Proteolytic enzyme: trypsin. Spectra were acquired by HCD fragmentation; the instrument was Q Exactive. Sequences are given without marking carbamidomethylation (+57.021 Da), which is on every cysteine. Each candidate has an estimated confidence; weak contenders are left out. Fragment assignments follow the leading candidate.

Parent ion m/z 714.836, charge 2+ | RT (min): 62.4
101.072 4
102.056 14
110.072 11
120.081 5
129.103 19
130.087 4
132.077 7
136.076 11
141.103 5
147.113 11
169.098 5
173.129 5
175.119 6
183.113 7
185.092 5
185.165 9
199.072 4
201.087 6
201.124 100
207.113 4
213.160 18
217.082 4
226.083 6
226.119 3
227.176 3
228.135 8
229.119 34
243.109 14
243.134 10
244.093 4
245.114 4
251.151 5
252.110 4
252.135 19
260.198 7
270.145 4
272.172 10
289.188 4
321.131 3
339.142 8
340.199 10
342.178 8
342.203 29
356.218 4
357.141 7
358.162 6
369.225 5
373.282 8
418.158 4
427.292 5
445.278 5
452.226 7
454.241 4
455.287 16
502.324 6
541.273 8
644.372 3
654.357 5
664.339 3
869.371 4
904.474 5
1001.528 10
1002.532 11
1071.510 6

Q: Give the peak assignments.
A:
102.056	immonium E
110.072	immonium H
201.124	a_2+
229.119	b_2+
321.131	int SNH-H2O
339.142	int SNH
340.199	y_3+
358.162	b_3+
418.158	int ESSN
452.226	int LSNH
454.241	y_4+
541.273	y_5+
654.357	y_6+
1071.510	y_10+

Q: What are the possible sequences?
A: DLESSNELSNHLA
Assignment confidence: confident, 99%
Other candidates: none

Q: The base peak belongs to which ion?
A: m/z 201.124 is identified as a_2+, representing the first 2 residues (DL), charge 1+, minus CO.

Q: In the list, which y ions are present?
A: y3, y4, y5, y6 and y10.

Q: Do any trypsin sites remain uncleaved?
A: Missed cleavages: none.